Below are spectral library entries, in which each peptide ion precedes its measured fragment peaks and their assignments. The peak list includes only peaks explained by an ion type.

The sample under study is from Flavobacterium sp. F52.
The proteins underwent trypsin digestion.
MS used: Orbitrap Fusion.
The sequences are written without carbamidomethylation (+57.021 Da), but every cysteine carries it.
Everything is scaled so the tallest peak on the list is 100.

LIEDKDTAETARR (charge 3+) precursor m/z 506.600
> 356.214 | 2 b(3)+
> 402.720 | 8 y(7)++
> 431.211 | 2 y(11)+++
> 431.546 | 3 y(11)+++ isotope
> 500.925 | 3 parent-NH3+++
> 503.305 | 2 y(4)+
> 515.274 | 2 y(9)-H2O++
> 524.279 | 28 y(9)++
> 572.792 | 3 y(10)-H2O++
> 573.285 | 5 y(10)-NH3++
> 581.793 | 33 y(10)++
> 637.311 | 22 y(11)-H2O++
> 646.313 | 100 y(11)++
> 693.849 | 2 y(12)-H2O++
> 694.349 | 3 y(12)-NH3++
> 702.857 | 36 y(12)++
> 902.434 | 2 y(8)-NH3+
Est. probability: 99%